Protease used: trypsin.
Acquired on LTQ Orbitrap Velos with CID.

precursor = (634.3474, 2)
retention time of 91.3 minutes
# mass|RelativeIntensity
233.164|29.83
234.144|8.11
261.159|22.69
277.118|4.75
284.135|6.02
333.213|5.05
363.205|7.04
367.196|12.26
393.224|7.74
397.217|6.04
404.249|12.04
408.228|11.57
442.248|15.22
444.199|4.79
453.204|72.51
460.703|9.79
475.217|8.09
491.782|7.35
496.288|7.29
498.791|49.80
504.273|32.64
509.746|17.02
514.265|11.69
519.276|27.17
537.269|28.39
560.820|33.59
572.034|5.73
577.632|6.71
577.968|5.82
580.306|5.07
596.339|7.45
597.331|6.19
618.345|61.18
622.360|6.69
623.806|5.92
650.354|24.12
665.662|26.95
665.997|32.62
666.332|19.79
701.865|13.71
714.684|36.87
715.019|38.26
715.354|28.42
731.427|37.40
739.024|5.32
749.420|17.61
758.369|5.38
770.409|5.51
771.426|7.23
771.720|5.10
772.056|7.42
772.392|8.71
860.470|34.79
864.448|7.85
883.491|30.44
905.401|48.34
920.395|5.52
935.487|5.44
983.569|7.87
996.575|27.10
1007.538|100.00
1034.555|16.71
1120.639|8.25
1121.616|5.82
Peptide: FLFEIVDAVSK (confidence 0.99)
Modifications: none
Molecular formula: C61H94N12O17
Error: -4.5 ppm
Explained intensity: 44%
Backbone bonds with an ion: 9 of 10
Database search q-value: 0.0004
Precursor neutral mass: 1266.680 Da
Fragment assignments:
233.164: a2
234.144: y2
261.159: b2
277.118: internal FE
333.213: y3
404.249: y4
408.228: b3
504.273: y9^2+
519.276: y5
537.269: b4
560.820: y10^2+
618.345: y6
622.360: a5
650.354: b5
731.427: y7
749.420: b6
860.470: y8
864.448: b7
935.487: b8
1007.538: y9
1034.555: b9